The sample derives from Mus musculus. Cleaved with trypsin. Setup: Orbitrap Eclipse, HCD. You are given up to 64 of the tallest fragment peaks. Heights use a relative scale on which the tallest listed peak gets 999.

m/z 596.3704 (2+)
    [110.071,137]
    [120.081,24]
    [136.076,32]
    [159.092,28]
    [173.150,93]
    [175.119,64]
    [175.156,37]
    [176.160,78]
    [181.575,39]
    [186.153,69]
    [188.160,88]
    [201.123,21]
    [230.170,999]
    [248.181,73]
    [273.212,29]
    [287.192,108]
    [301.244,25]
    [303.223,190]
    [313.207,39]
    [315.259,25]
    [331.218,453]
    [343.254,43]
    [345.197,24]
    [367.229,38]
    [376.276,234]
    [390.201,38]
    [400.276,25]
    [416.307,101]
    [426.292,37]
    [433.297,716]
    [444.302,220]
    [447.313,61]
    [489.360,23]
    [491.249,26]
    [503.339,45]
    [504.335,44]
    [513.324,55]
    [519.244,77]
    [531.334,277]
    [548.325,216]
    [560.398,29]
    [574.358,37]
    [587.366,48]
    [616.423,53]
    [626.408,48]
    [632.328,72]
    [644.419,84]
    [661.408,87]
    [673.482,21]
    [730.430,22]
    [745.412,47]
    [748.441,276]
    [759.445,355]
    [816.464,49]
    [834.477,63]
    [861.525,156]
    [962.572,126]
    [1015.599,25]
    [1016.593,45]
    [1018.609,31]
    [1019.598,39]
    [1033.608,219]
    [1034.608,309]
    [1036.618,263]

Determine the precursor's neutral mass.
Subtract 1.00728 from the m/z and multiply the result by 2: 1190.726 Da.

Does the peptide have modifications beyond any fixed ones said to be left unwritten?
Yes, a TMT 6/10/11-plex tag on the N-terminus and a TMT 6/10/11-plex tag on K7.

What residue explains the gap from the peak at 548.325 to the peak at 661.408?
The match is leucine or isoleucine (L/I): gap 113.083, residue mass 113.084.

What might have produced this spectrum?
(+229.16)-TISIDGK(+229.16)
Estimated probability: 0.99

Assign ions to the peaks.
int. IS at 201.123; whole tag at 230.170; a1 at 303.223; b1 at 331.218; y1 at 376.276; a2 at 416.307; b2-H2O at 426.292; y2 at 433.297; b2 at 444.302; a3 at 503.339; b3-H2O at 513.324; b3 at 531.334; y3 at 548.325; precursor-H2O++ at 587.366; a4 at 616.423; b4-H2O at 626.408; b4 at 644.419; y4 at 661.408; y5-H2O at 730.430; y5 at 748.441; b5 at 759.445; b6 at 816.464; y6 at 861.525

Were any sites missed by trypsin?
None.